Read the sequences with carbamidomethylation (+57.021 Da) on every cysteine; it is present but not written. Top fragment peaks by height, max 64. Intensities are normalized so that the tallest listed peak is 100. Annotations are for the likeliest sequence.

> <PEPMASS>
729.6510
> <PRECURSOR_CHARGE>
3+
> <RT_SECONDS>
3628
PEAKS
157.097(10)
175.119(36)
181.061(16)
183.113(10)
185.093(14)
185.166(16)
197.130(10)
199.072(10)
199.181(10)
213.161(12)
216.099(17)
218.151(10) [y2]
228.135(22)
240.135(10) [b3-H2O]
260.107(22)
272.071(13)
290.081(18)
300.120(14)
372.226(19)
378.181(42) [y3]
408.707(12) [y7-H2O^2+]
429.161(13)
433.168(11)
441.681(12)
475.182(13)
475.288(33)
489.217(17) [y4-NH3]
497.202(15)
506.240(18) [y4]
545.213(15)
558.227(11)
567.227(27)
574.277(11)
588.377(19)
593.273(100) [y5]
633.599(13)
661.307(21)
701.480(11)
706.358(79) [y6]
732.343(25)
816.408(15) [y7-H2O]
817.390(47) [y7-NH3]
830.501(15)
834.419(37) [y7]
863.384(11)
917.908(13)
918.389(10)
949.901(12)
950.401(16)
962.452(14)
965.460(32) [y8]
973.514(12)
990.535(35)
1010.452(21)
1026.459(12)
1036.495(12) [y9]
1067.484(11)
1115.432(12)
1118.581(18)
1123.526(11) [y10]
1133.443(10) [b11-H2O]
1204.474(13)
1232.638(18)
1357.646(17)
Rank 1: ASVPTIQDQASAMQLSQCAK + an iron(III) ion in place of three protons (+52.911 Da) (site open) - 40%; alternatively none of these - 60%

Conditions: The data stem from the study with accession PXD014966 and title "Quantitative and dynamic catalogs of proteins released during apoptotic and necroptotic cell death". Source species: Homo sapiens. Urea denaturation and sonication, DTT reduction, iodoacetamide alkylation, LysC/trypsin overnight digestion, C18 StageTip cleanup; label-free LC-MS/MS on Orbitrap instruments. Recorded for this sample: treatment: vehicle (DMSO); time: 7 h; method: label-free. Proteins were proteolysed with trypsin. Fragmentation used: HCD.